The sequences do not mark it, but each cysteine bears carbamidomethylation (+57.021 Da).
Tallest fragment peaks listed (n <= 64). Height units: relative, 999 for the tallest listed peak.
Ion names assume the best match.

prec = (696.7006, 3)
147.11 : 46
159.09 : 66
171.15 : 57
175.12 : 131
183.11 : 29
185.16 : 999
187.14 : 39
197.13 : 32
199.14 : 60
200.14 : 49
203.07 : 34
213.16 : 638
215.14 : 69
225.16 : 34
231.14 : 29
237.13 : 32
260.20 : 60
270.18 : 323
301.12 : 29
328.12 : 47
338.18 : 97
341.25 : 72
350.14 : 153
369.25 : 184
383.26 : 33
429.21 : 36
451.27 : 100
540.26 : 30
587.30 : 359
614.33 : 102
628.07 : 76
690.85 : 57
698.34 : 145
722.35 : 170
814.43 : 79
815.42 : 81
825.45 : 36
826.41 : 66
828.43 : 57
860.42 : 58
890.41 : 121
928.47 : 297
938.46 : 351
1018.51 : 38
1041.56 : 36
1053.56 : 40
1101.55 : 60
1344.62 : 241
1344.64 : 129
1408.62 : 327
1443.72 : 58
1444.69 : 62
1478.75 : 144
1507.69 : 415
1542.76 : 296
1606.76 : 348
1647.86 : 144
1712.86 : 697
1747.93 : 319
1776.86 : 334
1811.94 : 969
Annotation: 171.15 (internal-VV-28), 175.12 (y1), 185.16 (a2), 199.14 (internal-VV), 213.16 (b2), 270.18 (internal-VGI), 338.18 (y2), 341.25 (a4), 369.25 (b4), 451.27 (y3), 614.33 (y4), 826.41 (y6-64), 828.43 (y13-64(2+)), 860.42 (y13(2+)), 890.41 (y6), 938.46 (y15(2+)), 1018.51 (y7), 1053.56 (b10-17), 1344.62 (y10-64), 1408.62 (y10), 1507.69 (y11), 1542.76 (y12-64), 1606.76 (y12), 1712.86 (y14-64), 1776.86 (y14), 1811.94 (y15-64)
Peptide candidates:
- LVVGIVVDQM[+15.9949]KM[+15.9949]EYLYR 0.99
Calculated mass: 2087.0795 Da; Mass error: +0.2 ppm; Cleavages seen: 12 of 16; Order not shown by the fragments: L1-V2, D8-M10, M12-E13

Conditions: Taxonomy: Flavobacterium johnsoniae. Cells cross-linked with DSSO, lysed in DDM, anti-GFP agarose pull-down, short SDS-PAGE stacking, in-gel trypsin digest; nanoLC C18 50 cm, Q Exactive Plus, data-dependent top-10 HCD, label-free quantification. Conditions of this sample: strain: CJ1827 (streptomycin-resistant derivative of ATCC 17061); material: cell lysate; medium: Casitone Yeast Extract (CYE); extract: anti-GFP co-immunoprecipitation after DSSO cross-linking. Protease: trypsin. Instrument of acquisition: Q Exactive Plus. Fragments with a clear isotope pattern were recalculated as singly charged ions.